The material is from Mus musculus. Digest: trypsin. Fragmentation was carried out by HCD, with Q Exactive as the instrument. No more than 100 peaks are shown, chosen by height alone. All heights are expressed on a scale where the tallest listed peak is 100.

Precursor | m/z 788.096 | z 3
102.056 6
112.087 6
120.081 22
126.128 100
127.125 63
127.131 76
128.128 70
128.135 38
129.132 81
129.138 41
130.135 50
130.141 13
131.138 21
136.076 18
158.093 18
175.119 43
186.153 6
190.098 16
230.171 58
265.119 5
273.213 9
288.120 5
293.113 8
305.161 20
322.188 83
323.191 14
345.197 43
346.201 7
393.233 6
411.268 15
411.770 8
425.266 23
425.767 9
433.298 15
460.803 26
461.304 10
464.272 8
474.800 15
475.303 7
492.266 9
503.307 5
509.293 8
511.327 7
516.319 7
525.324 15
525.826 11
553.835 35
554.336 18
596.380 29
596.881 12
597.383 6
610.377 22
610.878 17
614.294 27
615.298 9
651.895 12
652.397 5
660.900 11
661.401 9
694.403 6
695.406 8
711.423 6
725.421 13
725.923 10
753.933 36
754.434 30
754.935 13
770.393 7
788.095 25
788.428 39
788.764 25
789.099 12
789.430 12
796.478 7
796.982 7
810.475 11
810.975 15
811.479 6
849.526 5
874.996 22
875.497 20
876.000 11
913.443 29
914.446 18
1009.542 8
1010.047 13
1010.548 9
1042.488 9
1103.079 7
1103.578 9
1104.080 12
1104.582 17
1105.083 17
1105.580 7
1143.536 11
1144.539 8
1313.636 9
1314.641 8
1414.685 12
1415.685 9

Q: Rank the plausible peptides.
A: (tmt)-DFK(tmt)VTGLTEGLEYEFR (0.99)

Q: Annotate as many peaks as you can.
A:
tag reporter: 126.13
y2: 322.19
tag reporter: 129.13
tag reporter: 127.13
tag reporter: 128.13
tag reporter: 127.13
tag ion: 230.17
tag reporter: 130.14
b1: 345.20
y1: 175.12
tag reporter: 129.14
precursor+++ isotope: 788.43
tag reporter: 128.14
b10++: 753.93
b6++: 553.84
b10++ isotope: 754.43
y7: 913.44
y4: 614.29
precursor+++: 788.10
precursor+++ 2nd isotope: 788.76
b3++: 425.27
Imm-F: 120.08
b7++: 610.38
b12++: 875.00
tag reporter: 131.14
y2-NH3: 305.16
b12++ isotope: 875.50
y7 isotope: 914.45
y1-NH3: 158.09
b6++ isotope: 554.34
Imm-Y: 136.08
b7++ isotope: 610.88
b4++: 474.80
b5++: 525.32
b11++ isotope: 810.98
y2 isotope: 323.19
b9++: 725.42
y15++ isotope: 1010.05
tag reporter: 130.14
b10++ 2nd isotope: 754.94
y12: 1414.69
b8-H2O++: 651.90
precursor+++ 3rd isotope: 789.10
b11++: 810.48
b5++ isotope: 525.83
b8++: 660.90
y9: 1143.54
b12++ 2nd isotope: 876.00
b9++ isotope: 725.92
b2: 492.27
y11: 1313.64
y4 isotope: 615.30
y12 isotope: 1415.69
b8++ isotope: 661.40
b3++ isotope: 425.77
y8: 1042.49
y15++ 2nd isotope: 1010.55
y11 isotope: 1314.64
y15++: 1009.54
int(EY): 293.11
y9 isotope: 1144.54
a2: 464.27
b4++ isotope: 475.30
b1 isotope: 346.20
b5-H2O++: 516.32
b11++ 2nd isotope: 811.48
Imm-R-NH3: 112.09
Imm-E: 102.06
int(TEG): 288.12
b3: 849.53
b8-H2O++ isotope: 652.40
int(EY-CO): 265.12